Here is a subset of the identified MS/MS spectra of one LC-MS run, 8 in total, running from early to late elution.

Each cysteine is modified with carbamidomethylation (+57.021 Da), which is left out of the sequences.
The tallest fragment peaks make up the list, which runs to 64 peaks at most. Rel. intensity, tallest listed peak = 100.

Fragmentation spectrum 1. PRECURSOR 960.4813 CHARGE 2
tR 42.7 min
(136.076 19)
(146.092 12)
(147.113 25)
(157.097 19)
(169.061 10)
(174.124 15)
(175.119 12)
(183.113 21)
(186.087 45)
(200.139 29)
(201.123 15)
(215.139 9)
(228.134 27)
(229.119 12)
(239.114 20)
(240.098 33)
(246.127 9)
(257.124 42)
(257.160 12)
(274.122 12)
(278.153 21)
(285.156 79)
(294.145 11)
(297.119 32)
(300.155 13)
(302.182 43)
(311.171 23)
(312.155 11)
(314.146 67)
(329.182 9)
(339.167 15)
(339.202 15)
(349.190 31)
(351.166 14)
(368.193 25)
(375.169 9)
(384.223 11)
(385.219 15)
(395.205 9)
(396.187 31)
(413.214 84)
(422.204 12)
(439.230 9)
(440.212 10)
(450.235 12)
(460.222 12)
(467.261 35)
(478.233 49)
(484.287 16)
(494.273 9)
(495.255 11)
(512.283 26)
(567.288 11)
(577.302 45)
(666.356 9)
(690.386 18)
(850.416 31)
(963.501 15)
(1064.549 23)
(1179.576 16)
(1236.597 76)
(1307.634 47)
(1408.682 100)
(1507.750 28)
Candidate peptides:
* VGQQVTAGDTLCIVEAMK (confidence 99%)
Chemical formula: C80H138N22O28S2; Monoisotopic mass: 1918.9492 Da; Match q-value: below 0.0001; Protein's organism: Aliivibrio salmonicida; Observed mass: 1918.948 Da; Order not fixed by the main ion series: V1-G2
Peak labels: [(147.113, "y1"), (157.097, "b2"), (183.113, "int VT-H2O"), (186.087, "int GQ"), (200.139, "int QV-CO"), (201.123, "int VT"), (215.139, "int TL"), (228.134, "int QV"), (229.119, "int VE"), (246.127, "int LC-CO"), (257.124, "int QQ"), (257.160, "a3"), (274.122, "int LC"), (278.153, "y2"), (285.156, "b3"), (300.155, "int VEA"), (311.171, "int QVT-H2O"), (314.146, "int GQQ"), (329.182, "int QVT"), (349.190, "y3"), (375.169, "int TLC"), (385.219, "a4"), (395.205, "b4-H2O"), (396.187, "b4-NH3"), (413.214, "b4"), (460.222, "y4-H2O"), (478.233, "y4"), (484.287, "a5"), (494.273, "b5-H2O"), (495.255, "b5-NH3"), (512.283, "b5"), (577.302, "y5"), (666.356, "b7-H2O"), (690.386, "y6"), (850.416, "y7"), (963.501, "y8"), (1064.549, "y9"), (1179.576, "y10"), (1236.597, "y11"), (1307.634, "y12"), (1408.682, "y13"), (1507.750, "y14")]

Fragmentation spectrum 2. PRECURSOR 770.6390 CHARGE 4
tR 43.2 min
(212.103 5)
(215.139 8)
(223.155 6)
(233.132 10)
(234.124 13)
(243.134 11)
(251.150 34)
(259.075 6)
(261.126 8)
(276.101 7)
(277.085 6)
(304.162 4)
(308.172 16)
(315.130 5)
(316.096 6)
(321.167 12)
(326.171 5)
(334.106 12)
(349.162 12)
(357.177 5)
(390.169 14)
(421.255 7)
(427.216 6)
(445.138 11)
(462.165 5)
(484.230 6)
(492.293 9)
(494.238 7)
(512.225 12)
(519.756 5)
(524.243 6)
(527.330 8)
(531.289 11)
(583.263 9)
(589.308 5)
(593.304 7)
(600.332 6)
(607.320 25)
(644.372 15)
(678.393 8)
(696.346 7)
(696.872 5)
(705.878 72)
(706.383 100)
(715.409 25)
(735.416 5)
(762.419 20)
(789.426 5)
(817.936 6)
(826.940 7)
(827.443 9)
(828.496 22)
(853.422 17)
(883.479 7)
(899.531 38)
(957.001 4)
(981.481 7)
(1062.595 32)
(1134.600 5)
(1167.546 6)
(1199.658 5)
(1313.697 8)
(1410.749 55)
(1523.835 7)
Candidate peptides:
* IHGLADVM(+15.99)QGEM(+15.99)IELPGGHYALALNLER (confidence 99%)
Chemical formula: C134H215N37O42S2; Monoisotopic mass: 3078.5267 Da; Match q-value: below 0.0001; Protein's organism: Aliivibrio salmonicida; Observed mass: 3078.527 Da; Order not fixed by the main ion series: I1-H2, N25-L26, E27-R28
Peak labels: [(212.103, "int PGG"), (215.139, "int IE-CO"), (223.155, "a2"), (233.132, "int M(+15.99)I-CO"), (243.134, "int IE"), (251.150, "b2"), (259.075, "int EM(+15.99)-H2O"), (261.126, "int M(+15.99)I"), (276.101, "int M(+15.99)Q"), (277.085, "int EM(+15.99)"), (304.162, "y2"), (308.172, "b3"), (315.130, "int QGE"), (316.096, "int GEM(+15.99)-H2O"), (334.106, "int GEM(+15.99)"), (349.162, "int PGGH"), (357.177, "int NLE"), (390.169, "int EM(+15.99)I"), (421.255, "b4"), (427.216, "b8^2"), (462.165, "int M(+15.99)QGE"), (492.293, "b5"), (512.225, "int PGGHY"), (519.756, "b10^2"), (531.289, "y4"), (583.263, "int PGGHYA"), (589.308, "b6-H2O"), (600.332, "y10^2"), (607.320, "b6"), (644.372, "y5"), (678.393, "a7"), (696.872, "y13-H2O^2"), (705.878, "y13^2"), (706.383, "b7"), (715.409, "y6"), (762.419, "y14^2"), (789.426, "b8-CH4SO"), (817.936, "y15-H2O^2"), (826.940, "y15^2"), (827.443, "y15^2 M+1"), (828.496, "y7"), (853.422, "b8"), (883.479, "y16^2"), (899.531, "y8"), (957.001, "y17^2"), (981.481, "b9"), (1062.595, "y9"), (1167.546, "b11"), (1199.658, "y10"), (1313.697, "y12"), (1410.749, "y13"), (1523.835, "y14")]

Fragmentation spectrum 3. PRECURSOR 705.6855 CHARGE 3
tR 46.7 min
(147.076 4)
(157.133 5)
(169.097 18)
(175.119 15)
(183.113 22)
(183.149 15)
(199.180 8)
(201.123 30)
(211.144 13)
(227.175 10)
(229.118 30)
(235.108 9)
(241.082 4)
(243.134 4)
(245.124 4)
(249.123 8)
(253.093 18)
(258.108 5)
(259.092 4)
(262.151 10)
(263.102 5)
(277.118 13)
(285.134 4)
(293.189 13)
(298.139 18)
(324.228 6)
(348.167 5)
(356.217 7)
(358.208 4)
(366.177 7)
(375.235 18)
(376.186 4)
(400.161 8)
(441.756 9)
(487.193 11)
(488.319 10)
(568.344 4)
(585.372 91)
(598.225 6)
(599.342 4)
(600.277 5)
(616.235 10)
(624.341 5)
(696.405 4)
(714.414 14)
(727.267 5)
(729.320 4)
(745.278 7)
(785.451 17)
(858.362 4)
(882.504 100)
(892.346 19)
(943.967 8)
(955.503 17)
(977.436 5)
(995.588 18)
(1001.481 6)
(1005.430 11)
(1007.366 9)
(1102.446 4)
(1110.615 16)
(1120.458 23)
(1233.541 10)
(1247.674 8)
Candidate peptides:
* LDFEESFHDIPAEPIISR (confidence 99%)
Chemical formula: C96H143N23O31; Monoisotopic mass: 2114.0320 Da; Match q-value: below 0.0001; Protein's organism: Aliivibrio salmonicida; Observed mass: 2114.035 Da; Order not fixed by the main ion series: E4-F7
Peak labels: [(169.097, "int PA"), (175.119, "y1"), (183.149, "int IP-CO"), (199.180, "int II-CO"), (201.123, "a2"), (211.144, "int IP"), (227.175, "int II"), (229.118, "b2"), (235.108, "int SF"), (241.082, "int EE-H2O"), (245.124, "y2-NH3"), (249.123, "int FE-CO"), (253.093, "int HD"), (259.092, "int EE"), (262.151, "y2"), (263.102, "int DF"), (277.118, "int FE"), (285.134, "int FH"), (293.189, "y5^2"), (298.139, "int PAE"), (324.228, "int PII"), (358.208, "y3-NH3"), (366.177, "int HDI"), (375.235, "y3"), (376.186, "b3"), (400.161, "int FHD"), (441.756, "y8^2"), (487.193, "int SFHD"), (488.319, "y4"), (568.344, "y5-NH3"), (585.372, "y5"), (624.341, "y11^2"), (696.405, "y6-H2O"), (714.414, "y6"), (785.451, "y7"), (882.504, "y8"), (943.967, "y16^2"), (977.436, "a8"), (995.588, "y9"), (1001.481, "y17^2"), (1005.430, "b8"), (1102.446, "b9-H2O"), (1110.615, "y10"), (1120.458, "b9"), (1233.541, "b10"), (1247.674, "y11")]

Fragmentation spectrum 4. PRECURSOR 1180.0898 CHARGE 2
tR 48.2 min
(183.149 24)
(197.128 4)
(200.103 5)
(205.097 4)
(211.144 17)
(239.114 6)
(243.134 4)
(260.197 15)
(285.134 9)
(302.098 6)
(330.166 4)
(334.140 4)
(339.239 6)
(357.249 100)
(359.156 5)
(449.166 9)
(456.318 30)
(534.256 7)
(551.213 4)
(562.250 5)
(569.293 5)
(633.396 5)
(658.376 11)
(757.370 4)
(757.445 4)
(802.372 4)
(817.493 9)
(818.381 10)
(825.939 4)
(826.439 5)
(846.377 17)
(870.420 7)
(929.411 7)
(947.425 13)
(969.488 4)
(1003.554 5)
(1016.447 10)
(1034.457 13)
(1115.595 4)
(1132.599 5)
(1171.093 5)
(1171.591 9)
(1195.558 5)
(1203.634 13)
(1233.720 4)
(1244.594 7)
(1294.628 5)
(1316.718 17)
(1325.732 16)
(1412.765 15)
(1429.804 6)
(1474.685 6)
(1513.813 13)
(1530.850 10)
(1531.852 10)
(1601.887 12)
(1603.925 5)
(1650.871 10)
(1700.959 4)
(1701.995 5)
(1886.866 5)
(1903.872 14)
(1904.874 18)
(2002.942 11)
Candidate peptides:
* FGEDLFHTSPLTEQVSDVPLK (confidence 99%)
Chemical formula: C107H163N25O35; Monoisotopic mass: 2358.1743 Da; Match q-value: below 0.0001; Protein's organism: Aliivibrio salmonicida; Observed mass: 2358.165 Da; Order not fixed by the main ion series: F1-G2, P10-L11, T12-E13, S16-D17, L20-K21
Peak labels: [(183.149, "int PL-CO"), (197.128, "int VP"), (205.097, "b2"), (211.144, "int PL"), (239.114, "int HT"), (260.197, "y2"), (285.134, "int FH"), (302.098, "int GED"), (334.140, "b3"), (339.239, "y3-H2O"), (357.249, "y3"), (359.156, "int TEQ"), (449.166, "b4"), (456.318, "y4"), (534.256, "a5"), (562.250, "b5"), (569.293, "int PLTEQ"), (658.376, "y6"), (757.445, "y7"), (818.381, "a7"), (825.939, "y15^2"), (826.439, "y15^2 M+1"), (846.377, "b7"), (929.411, "b8-H2O"), (947.425, "b8"), (1016.447, "b9-H2O"), (1034.457, "b9"), (1115.595, "y10"), (1171.093, "prec-H2O^2"), (1171.591, "prec-NH3^2"), (1244.594, "b11"), (1325.732, "y12"), (1412.765, "y13"), (1474.685, "b13"), (1513.813, "y14"), (1650.871, "y15"), (1903.872, "b17"), (1904.874, "b17 M+1"), (2002.942, "b18")]

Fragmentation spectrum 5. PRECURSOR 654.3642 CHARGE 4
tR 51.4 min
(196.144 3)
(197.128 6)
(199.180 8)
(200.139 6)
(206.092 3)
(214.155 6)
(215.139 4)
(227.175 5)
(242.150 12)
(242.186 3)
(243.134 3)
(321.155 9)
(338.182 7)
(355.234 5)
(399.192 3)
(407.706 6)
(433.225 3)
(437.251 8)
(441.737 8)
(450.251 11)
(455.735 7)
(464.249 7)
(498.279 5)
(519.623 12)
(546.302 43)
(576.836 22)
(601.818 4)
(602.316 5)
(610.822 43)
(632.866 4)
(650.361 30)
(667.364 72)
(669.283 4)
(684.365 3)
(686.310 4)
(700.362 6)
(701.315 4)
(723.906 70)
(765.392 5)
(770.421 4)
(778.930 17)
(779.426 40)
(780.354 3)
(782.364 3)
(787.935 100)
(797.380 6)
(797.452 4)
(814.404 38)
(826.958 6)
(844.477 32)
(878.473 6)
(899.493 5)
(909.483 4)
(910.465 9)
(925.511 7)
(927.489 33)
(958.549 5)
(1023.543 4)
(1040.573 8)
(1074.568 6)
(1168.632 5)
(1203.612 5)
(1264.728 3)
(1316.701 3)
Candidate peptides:
* IKGNTGENLLQLLEGRLDNVVYR (confidence 99%)
Chemical formula: C114H192N34O36; Monoisotopic mass: 2613.4238 Da; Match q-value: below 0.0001; Protein's organism: Aliivibrio salmonicida; Observed mass: 2613.428 Da; Order not fixed by the main ion series: I1-K2, G3-E7, G15-R16, N19-V20, Y22-R23
Peak labels: [(199.180, "int LL-CO"), (214.155, "int LQ-CO"), (215.139, "int LE-CO"), (227.175, "int LL"), (242.150, "int LQ"), (242.186, "b2"), (243.134, "int LE"), (321.155, "y2-NH3"), (338.182, "y2"), (355.234, "int LLQ"), (399.192, "b8-NH3^2"), (407.706, "b8^2"), (437.251, "y3"), (455.735, "b9-NH3^2"), (464.249, "b9^2"), (546.302, "y9^2"), (601.818, "y10-H2O^2"), (602.316, "y10-H2O^2 M+1"), (610.822, "y10^2"), (650.361, "y5"), (667.364, "y11^2"), (700.362, "b7"), (723.906, "y12^2"), (765.392, "y6"), (778.930, "y13-H2O^2"), (779.426, "y13-NH3^2"), (787.935, "y13^2"), (797.380, "b8-NH3"), (814.404, "b8"), (844.477, "y14^2"), (878.473, "y7"), (899.493, "a9"), (909.483, "b9-H2O"), (910.465, "b9-NH3"), (927.489, "b9"), (1023.543, "b10-NH3"), (1040.573, "b10"), (1074.568, "y9-NH3"), (1168.632, "b11"), (1203.612, "y10-NH3"), (1316.701, "y11-NH3")]

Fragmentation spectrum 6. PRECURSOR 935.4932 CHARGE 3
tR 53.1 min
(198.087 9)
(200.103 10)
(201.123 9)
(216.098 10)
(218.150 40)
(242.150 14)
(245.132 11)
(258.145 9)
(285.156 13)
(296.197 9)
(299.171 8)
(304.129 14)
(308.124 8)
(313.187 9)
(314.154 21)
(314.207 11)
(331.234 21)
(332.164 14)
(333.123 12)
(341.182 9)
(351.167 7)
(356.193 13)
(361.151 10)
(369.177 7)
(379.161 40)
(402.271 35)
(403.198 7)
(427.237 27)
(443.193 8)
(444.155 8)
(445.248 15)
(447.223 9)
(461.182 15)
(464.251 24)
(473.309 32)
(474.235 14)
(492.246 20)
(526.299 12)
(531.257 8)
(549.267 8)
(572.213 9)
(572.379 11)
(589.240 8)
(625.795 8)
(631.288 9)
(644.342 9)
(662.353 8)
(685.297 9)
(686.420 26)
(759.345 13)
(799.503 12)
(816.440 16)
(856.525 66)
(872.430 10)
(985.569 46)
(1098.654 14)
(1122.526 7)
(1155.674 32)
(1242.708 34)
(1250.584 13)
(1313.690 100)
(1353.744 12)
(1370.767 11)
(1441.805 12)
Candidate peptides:
* ASYGIGLQM(+15.99)GQQLAQSGLEGLNVAAIAK (confidence 99%)
Chemical formula: C121H202N34O40S; Monoisotopic mass: 2803.4538 Da; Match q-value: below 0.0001; Protein's organism: Aliivibrio salmonicida; Observed mass: 2803.458 Da; Order not fixed by the main ion series: A1-G4, Q8-Q11, A27-K28
Peak labels: [(198.087, "int QS-H2O"), (200.103, "int AQ"), (201.123, "y2-NH3"), (216.098, "int QS"), (218.150, "y2"), (242.150, "int LQ"), (258.145, "int SGL"), (285.156, "int GLN"), (299.171, "int GLQ"), (304.129, "b3-H2O"), (308.124, "int SYG"), (313.187, "int QLA"), (314.207, "y3-NH3"), (331.234, "y3"), (333.123, "int QM(+15.99)G"), (351.167, "a4"), (356.193, "int NVAA"), (361.151, "b4-H2O"), (379.161, "b4"), (402.271, "y4"), (461.182, "int QM(+15.99)GQ"), (464.251, "a5"), (473.309, "y5"), (474.235, "b5-H2O"), (492.246, "b5"), (531.257, "b6-H2O"), (549.267, "b6"), (572.379, "y6"), (644.342, "b7-H2O"), (662.353, "b7"), (686.420, "y7"), (799.503, "y8"), (856.525, "y9"), (985.569, "y10"), (1098.654, "y11"), (1122.526, "b11"), (1155.674, "y12"), (1242.708, "y13"), (1250.584, "b12"), (1353.744, "y14-NH3"), (1370.767, "y14"), (1441.805, "y15")]

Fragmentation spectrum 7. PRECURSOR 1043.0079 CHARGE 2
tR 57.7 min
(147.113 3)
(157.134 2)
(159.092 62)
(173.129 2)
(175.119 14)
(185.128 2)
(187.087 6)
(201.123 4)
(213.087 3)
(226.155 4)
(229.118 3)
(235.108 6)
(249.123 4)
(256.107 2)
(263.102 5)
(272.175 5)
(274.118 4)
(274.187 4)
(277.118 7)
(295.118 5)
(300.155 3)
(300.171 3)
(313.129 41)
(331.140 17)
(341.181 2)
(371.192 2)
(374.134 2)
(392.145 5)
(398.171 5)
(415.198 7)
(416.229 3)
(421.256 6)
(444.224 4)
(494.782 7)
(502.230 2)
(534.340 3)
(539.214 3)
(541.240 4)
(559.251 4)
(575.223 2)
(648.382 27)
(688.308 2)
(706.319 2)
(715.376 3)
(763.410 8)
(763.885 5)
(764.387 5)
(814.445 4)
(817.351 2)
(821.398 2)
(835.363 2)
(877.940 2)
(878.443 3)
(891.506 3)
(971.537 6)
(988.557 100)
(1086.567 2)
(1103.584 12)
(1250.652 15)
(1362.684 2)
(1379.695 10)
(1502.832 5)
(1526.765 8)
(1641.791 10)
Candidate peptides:
* GSWLDFEFDPKDNLFVR (confidence 99%)
Chemical formula: C98H137N23O28; Monoisotopic mass: 2084.0003 Da; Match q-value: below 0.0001; Protein's organism: Aliivibrio salmonicida; Observed mass: 2084.001 Da; Order not fixed by the main ion series: G1-W3
Peak labels: [(159.092, "W immonium"), (175.119, "y1"), (201.123, "int LD-CO"), (213.087, "int DP"), (226.155, "int PK"), (229.118, "int LD"), (235.108, "int DF-CO"), (249.123, "int FE-CO"), (256.107, "int SW-H2O"), (263.102, "int DF"), (272.175, "int WL-CO"), (274.118, "int SW"), (274.187, "y2"), (277.118, "int FE"), (300.171, "int WL"), (313.129, "b3-H2O"), (331.140, "b3"), (341.181, "int DPK"), (374.134, "int DFE-H2O"), (392.145, "int DFE"), (415.198, "int WLD"), (416.229, "a4"), (421.256, "y3"), (444.224, "b4"), (494.782, "y8^2"), (502.230, "int SWLD"), (534.340, "y4"), (539.214, "int DFEF"), (541.240, "b5-H2O"), (559.251, "b5"), (648.382, "y5"), (688.308, "b6-H2O"), (706.319, "b6"), (715.376, "int PKDNLF"), (763.410, "y6"), (763.885, "y12^2"), (764.387, "y12^2 M+1"), (817.351, "b7-H2O"), (821.398, "y13^2"), (835.363, "b7"), (877.940, "y14^2"), (878.443, "y14^2 M+1"), (891.506, "y7"), (971.537, "y8-NH3"), (988.557, "y8"), (1086.567, "y9-NH3"), (1103.584, "y9"), (1250.652, "y10"), (1379.695, "y11"), (1526.765, "y12"), (1641.791, "y13")]

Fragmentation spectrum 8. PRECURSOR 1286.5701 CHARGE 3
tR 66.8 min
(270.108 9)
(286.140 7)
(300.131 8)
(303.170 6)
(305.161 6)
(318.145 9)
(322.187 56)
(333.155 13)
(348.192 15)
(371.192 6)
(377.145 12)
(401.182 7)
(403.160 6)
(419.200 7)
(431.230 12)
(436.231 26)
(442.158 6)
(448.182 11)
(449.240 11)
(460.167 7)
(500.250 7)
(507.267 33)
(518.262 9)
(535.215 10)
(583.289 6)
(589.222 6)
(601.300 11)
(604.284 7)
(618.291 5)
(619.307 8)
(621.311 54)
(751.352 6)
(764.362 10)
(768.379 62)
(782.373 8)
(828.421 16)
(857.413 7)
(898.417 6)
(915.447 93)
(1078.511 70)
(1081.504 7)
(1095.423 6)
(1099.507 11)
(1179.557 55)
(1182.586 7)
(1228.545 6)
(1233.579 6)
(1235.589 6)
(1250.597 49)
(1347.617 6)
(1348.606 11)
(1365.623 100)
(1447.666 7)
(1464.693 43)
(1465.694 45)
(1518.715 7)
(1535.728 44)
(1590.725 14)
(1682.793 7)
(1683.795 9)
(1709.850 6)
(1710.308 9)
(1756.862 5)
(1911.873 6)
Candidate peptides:
* TVFTSTYNNAETNDETSADNFAVDATYFFNANFR (confidence 99%)
Chemical formula: C170H237N43O61; Monoisotopic mass: 3856.6765 Da; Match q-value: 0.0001; Protein's organism: Aliivibrio salmonicida; Observed mass: 3856.688 Da; Order not fixed by the main ion series: T1-F3, S5-A10, T12-A18, D19-N20, F33-R34
Peak labels: [(286.140, "int AVD"), (300.131, "int NNA"), (305.161, "y2-NH3"), (322.187, "y2"), (333.155, "int NFA"), (348.192, "b3"), (377.145, "int DNF"), (419.200, "y3-NH3"), (431.230, "b4-H2O"), (436.231, "y3"), (448.182, "int ADNF"), (449.240, "b4"), (460.167, "int ETND"), (507.267, "y4"), (518.262, "b5-H2O"), (604.284, "y5-NH3"), (619.307, "b6-H2O"), (621.311, "y5"), (751.352, "y6-NH3"), (768.379, "y6"), (782.373, "b7-H2O"), (898.417, "y7-NH3"), (915.447, "y7"), (1078.511, "y8"), (1081.504, "b10-H2O"), (1099.507, "b10"), (1179.557, "y9"), (1228.545, "b11"), (1233.579, "y10-NH3"), (1250.597, "y10"), (1347.617, "y11-H2O"), (1348.606, "y11-NH3"), (1365.623, "y11"), (1447.666, "y12-NH3"), (1464.693, "y12"), (1465.694, "y12 M+1"), (1535.728, "y13"), (1682.793, "y14"), (1683.795, "y14 M+1"), (1911.873, "y16")]

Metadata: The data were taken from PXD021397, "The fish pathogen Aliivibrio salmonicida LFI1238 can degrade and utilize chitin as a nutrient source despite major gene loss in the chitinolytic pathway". The sample analysed here came from Aliivibrio salmonicida LFI1238. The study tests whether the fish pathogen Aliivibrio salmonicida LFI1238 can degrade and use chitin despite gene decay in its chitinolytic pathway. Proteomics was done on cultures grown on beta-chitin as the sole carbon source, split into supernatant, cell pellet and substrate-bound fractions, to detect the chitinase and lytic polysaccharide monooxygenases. Sample details: strain: LFI1238; medium: minimal medium with 1% beta-chitin as sole carbon source; time: mid-exponential phase. The digest was prepared with trypsin. Recorded with HCD fragmentation (instrument: Q Exactive).